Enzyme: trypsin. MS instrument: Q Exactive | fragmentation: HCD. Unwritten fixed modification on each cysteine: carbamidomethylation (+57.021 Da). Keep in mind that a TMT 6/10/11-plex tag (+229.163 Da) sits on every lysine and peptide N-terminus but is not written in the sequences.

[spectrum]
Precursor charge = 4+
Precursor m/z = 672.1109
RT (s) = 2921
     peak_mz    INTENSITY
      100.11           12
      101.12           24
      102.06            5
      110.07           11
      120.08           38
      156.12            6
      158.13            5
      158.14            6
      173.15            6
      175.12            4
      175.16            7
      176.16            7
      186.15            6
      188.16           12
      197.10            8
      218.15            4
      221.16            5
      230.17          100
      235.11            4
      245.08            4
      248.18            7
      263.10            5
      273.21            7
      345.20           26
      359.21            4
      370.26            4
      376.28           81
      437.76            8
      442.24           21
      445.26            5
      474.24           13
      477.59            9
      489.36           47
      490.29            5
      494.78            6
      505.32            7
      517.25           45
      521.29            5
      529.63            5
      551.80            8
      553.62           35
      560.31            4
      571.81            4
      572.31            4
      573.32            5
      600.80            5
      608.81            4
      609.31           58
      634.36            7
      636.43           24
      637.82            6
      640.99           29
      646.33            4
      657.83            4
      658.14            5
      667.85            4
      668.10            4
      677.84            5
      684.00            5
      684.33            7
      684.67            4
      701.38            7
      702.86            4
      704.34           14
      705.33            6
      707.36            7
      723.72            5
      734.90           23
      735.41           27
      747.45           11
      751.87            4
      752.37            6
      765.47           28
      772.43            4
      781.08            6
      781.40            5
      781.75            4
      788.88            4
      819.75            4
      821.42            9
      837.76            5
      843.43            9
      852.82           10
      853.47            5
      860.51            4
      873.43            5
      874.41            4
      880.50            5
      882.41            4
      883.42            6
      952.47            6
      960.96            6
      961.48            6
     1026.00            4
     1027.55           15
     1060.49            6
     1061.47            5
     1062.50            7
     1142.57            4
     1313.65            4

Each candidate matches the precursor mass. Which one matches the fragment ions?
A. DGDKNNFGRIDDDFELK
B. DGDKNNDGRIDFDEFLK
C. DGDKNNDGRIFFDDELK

Choose B, DGDKNNDGRIDFDEFLK. A count of matched b and y ions gives 13 for A, 18 for B and 16 for C.

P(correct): 99%
Ions assigned: imm. E 102.06; imm. F 120.08; whole tag 230.17; internal DF-CO 235.11; internal DE 245.08; internal DF 263.10; b1 345.20; y1 376.28; b4²⁺ 437.76; internal DGRI 442.24; b9³⁺ 477.59; y2 489.36; b5²⁺ 494.78; b3 517.25; b6²⁺ 551.80; b11³⁺ 553.62; b7-NH3²⁺ 600.80; b7²⁺ 609.31; y3 636.43; b8²⁺ 637.82; b13³⁺ 640.99; prec-NH3⁴⁺ 667.85; prec-NH3⁴⁺ 13C 668.10; b14³⁺ 684.00; internal DKNN 701.38; b9-NH3²⁺ 707.36; y10²⁺ 734.90; y10²⁺ 13C 735.41; y4-H2O 747.45; y4 765.47; y16³⁺ 781.08; b11-NH3²⁺ 821.42; y5 880.50; b13-NH3²⁺ 952.47